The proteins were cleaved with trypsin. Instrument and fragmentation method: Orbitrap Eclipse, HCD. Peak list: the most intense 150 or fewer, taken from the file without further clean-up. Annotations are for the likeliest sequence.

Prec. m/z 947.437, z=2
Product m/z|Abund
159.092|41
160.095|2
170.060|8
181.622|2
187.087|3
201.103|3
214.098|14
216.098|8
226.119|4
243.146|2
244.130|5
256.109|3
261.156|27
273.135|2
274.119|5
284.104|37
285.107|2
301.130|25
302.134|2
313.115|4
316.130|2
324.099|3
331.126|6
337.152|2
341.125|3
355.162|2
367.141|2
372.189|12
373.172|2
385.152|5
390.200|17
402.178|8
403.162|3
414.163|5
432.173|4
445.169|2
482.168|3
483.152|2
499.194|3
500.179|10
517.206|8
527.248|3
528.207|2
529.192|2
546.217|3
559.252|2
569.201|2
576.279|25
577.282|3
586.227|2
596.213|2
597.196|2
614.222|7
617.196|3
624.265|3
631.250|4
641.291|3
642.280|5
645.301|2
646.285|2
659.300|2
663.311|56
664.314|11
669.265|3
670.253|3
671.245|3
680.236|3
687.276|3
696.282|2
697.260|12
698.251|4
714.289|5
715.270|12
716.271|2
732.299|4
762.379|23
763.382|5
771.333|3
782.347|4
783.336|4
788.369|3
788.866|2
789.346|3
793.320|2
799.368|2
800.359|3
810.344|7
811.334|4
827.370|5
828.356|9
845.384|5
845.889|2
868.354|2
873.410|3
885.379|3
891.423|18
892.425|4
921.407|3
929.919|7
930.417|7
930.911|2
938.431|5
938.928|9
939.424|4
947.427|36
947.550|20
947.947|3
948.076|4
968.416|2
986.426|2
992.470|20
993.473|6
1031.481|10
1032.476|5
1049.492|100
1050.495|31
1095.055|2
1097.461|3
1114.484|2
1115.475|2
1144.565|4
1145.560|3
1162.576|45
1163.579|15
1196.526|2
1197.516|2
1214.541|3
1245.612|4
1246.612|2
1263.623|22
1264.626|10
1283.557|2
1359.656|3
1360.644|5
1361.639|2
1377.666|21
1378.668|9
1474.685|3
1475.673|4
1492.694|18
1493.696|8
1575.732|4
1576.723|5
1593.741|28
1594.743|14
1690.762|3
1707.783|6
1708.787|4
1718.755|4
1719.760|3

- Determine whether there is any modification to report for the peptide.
  The answer is no.

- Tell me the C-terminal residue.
  Residue: lysine (K).

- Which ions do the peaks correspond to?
  immonium W 159.092, immonium W 13C 160.095, internal NT 216.098, y2-H2O 243.146, y2-NH3 244.130, internal SW-H2O 256.109, y2 261.156, a2 273.135, internal SW 274.119, b2-NH3 284.104, b2-NH3 13C 285.107, b2 301.130, b2 13C 302.134, internal NTD-H2O 313.115, internal WE 316.130, internal NTD 331.126, y3-H2O 372.189, y3-NH3 373.172, b3-NH3 385.152, y3 390.200, b3 402.178, internal SWE 403.162, internal TDNT 432.173, internal NTDN 445.169, b4-H2O 499.194, b4-NH3 500.179, b4 517.206, y4-NH3 559.252, y4 576.279, y4 13C 577.282, b5-NH3 614.222, b5 631.250, y5-H2O 645.301, y5-NH3 646.285, y5 663.311, y5 13C 664.314, b6-H2O 714.289, b6-NH3 715.270, b6-NH3 13C 716.271, b6 732.299, y6 762.379, y6 13C 763.382, y14-H2O^2 788.369, y14-H2O^2 13C 788.866, b7-H2O 827.370, b7-NH3 828.356, b7 845.384, y7-H2O 873.410, b8-NH3 885.379, y7 891.423, y7 13C 892.425, parent-H2O^2 938.431, parent-NH3^2 938.928, parent-NH3^2 13C 939.424, b9-NH3 986.426, y8 992.470, y8 13C 993.473, y9-H2O 1031.481, y9-H2O 13C 1032.476, y9 1049.492, y9 13C 1050.495, b10-H2O 1114.484, y10-H2O 1144.565, y10-H2O 13C 1145.560, y10 1162.576, y10 13C 1163.579, b11-NH3 1214.541, y11-H2O 1245.612, y11-H2O 13C 1246.612, y11 1263.623, y11 13C 1264.626, y12-H2O 1359.656, y12-NH3 1360.644, y12-NH3 13C 1361.639, y12 1377.666, y12 13C 1378.668, y13-H2O 1474.685, y13-NH3 1475.673, y13 1492.694, y13 13C 1493.696, y14-H2O 1575.732, y14-NH3 1576.723, y14 1593.741, y14 13C 1594.743, y15-NH3 1690.762, y15 1707.783, y15 13C 1708.787

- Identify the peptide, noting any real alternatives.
  WNTDNTLGTEVSWENK - firm, 99%

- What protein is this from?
  Non-selective voltage-gated ion channel VDAC3 (Vdac3, A0A3L7IDB5), residues 75 to 90 (shared; other genes: 2).

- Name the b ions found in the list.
  b2, b3, b4, b5, b6 and b7.

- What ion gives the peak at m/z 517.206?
  The peak at m/z 517.206 is the ion b4, which here means the first 4 residues (WNTD), charge 1+.